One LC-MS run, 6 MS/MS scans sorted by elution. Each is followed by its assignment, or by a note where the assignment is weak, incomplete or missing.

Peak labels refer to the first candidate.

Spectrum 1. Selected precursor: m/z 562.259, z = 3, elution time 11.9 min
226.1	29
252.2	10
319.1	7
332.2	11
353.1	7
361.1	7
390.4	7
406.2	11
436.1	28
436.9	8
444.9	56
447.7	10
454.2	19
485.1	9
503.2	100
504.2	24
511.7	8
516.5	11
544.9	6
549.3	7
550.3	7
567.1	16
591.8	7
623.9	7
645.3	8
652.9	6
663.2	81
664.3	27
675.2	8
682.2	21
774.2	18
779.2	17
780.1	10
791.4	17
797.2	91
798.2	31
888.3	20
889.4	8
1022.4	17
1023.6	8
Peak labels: 252.2 [y(5) 2+], 319.1 [y(3)], 485.1 [y(5)-H2O], 503.2 [y(5)], 504.2 [y(5) isotope], 511.7 [y(10) 2+], 549.3 [b(6)-H2O], 567.1 [b(6)], 591.8 [b(12) 2+], 774.2 [y(8)]
Peptide candidates:
  TPSPSPPC[+57.0215]SSSPSPSGR (tentative)
Observed mass: 1683.755 Da

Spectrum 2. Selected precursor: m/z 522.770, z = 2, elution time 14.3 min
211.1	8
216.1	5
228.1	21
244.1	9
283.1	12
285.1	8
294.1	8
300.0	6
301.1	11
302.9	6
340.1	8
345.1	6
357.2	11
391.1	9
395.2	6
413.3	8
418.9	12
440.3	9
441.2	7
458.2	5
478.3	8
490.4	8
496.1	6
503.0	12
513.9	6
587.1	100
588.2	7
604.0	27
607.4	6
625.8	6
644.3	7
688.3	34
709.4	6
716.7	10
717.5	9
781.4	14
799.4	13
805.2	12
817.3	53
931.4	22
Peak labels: 211.1 [b(2)-NH3], 228.1 [b(2)], 285.1 [y(5)-H2O 2+], 294.1 [y(5) 2+], 340.1 [b(3)-NH3], 357.2 [b(3)], 458.2 [b(4)], 513.9 [prec-H2O 2+], 587.1 [y(5)], 588.2 [y(5) isotope], 644.3 [b(6)], 688.3 [y(6)], 799.4 [y(7)-H2O], 817.3 [y(7)]
Peptide candidates:
  NLETVSPER (fairly confident)
Theoretical neutral mass: 1043.5247 Da
Matched intensity: 54%
Observed mass: 1043.525 Da

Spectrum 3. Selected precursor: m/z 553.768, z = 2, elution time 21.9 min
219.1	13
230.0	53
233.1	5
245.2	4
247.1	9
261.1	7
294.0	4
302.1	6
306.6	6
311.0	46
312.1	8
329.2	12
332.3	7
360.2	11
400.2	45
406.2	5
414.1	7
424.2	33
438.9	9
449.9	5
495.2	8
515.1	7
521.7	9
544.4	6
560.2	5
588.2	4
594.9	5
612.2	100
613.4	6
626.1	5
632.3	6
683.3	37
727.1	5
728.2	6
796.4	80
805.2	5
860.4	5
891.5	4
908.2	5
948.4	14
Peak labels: 306.6 [y(6) 2+], 311.0 [b(2)], 329.2 [y(3)], 400.2 [y(4)], 406.2 [b(3)-H2O], 424.2 [b(3)], 495.2 [b(4)], 612.2 [y(6)], 683.3 [y(7)], 796.4 [y(8)]
Peptide candidates:
  YM[+15.9949]LAPDAPGR (confident)
Theoretical neutral mass: 1105.5226 Da
Matched intensity: 60%
Observed mass: 1105.521 Da

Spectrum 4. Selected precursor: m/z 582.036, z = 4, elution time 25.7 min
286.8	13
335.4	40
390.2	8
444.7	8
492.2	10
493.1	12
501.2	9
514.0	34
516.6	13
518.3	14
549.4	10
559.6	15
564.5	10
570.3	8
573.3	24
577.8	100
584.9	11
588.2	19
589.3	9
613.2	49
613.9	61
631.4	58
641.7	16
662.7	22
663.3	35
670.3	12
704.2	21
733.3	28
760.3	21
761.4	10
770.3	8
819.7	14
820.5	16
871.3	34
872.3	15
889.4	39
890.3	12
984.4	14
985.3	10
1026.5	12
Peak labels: 390.2 [y(3)], 493.1 [y(8) 2+ or b(8) 2+], 501.2 [a(4)], 577.8 [prec-H2O 4+], 871.3 [b(7)], 872.3 [b(7) isotope], 984.4 [y(8)], 985.3 [y(8) isotope], 1026.5 [b(17) 2+]
Peptide candidates:
  DHFETLKNLENGFYINDQK (tentative)
  QSAERNSNLVGAAHEELQQSR selected as M+1 (doubtful)
More than one sequence is compatible with the scan.
Observed mass: 2324.115 Da

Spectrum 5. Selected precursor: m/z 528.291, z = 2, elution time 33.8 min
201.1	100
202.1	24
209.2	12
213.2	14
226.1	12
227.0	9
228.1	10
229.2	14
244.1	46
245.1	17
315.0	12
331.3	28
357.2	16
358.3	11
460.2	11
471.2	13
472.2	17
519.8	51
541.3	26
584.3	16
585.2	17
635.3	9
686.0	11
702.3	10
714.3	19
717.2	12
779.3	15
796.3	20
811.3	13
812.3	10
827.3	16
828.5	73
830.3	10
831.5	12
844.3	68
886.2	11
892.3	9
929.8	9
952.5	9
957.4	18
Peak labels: 201.1 [a(2)], 226.1 [y(2)-H2O], 229.2 [b(2)], 244.1 [y(2)], 357.2 [y(3)], 471.2 [y(4)], 472.2 [b(4)], 584.3 [y(5)], 585.2 [b(5)], 827.3 [y(7)], 892.3 [b(8)-NH3]
Peptide candidates:
  DINELNLPK (fairly confident)
Theoretical neutral mass: 1054.5659 Da
Matched intensity: 33%
Observed mass: 1054.567 Da

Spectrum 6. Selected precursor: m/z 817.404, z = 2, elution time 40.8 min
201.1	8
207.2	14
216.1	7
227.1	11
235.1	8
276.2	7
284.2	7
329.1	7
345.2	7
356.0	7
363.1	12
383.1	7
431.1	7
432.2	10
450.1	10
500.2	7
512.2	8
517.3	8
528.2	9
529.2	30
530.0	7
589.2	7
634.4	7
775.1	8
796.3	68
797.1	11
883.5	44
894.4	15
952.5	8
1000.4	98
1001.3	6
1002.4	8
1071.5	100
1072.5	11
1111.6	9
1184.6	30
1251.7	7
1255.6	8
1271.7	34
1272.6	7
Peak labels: 276.2 [y(2)], 345.2 [y(3)-H2O], 363.1 [y(3)], 432.2 [y(4)-H2O], 450.1 [y(4)], 796.3 [b(7)-H2O], 1071.5 [b(9)], 1072.5 [b(9) isotope], 1184.6 [b(10)], 1271.7 [b(11)], 1272.6 [b(11) isotope]
Peptide candidates:
  DRATELQEQLSSEK (fairly confident)
Theoretical neutral mass: 1632.7955 Da
Matched intensity: 43%
Observed mass: 1632.793 Da

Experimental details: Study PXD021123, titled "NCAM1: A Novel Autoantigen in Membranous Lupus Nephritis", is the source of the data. The sample was obtained from Homo sapiens. Digest: trypsin. The instrument used was Orbitrap Fusion Lumos. Fragment m/z values are accurate only to about 0.5.